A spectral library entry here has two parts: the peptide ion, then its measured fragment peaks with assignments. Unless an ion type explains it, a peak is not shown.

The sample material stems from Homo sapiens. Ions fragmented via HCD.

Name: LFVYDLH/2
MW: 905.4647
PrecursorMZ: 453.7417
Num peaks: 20
110.073 218 Imm-H
120.082 887 Imm-F
136.077 127 Imm-Y
156.078 806 y1
219.151 103 internal FV-CO
233.167 999 a2
247.147 66 internal FV
251.153 39 y2-H2O
261.162 389 b2
269.163 460 y2
366.177 24 y3-H2O
378.169 283 internal VYD
384.191 164 y3
491.254 29 internal VYDL
525.238 71 internal FVYD
529.247 29 y4-H2O
547.255 396 y4
628.314 75 y5-H2O
646.324 645 y5
793.396 160 y6
Reliability: secure

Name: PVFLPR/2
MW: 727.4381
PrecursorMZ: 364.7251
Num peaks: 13
120.081 22 Imm-F
158.092 15 y1-NH3
169.133 694 a2
175.118 97 y1
197.128 170 b2
247.144 18 internal VF
255.144 308 y2-NH3
272.170 160 y2
344.197 11 b3
368.227 18 y3-NH3
385.255 70 y3
532.323 999 y4
631.390 347 y5
Reliability: probable

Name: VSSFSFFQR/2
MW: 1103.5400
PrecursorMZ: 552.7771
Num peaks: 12
120.081 203 Imm-F
159.113 427 a2
169.097 84 b2-H2O
175.120 170 y1
187.108 148 b2
256.130 196 b3-H2O
450.248 428 y3
597.318 479 y4
684.345 999 y5
831.422 345 y6
918.451 473 y7
1005.480 335 y8
Reliability: secure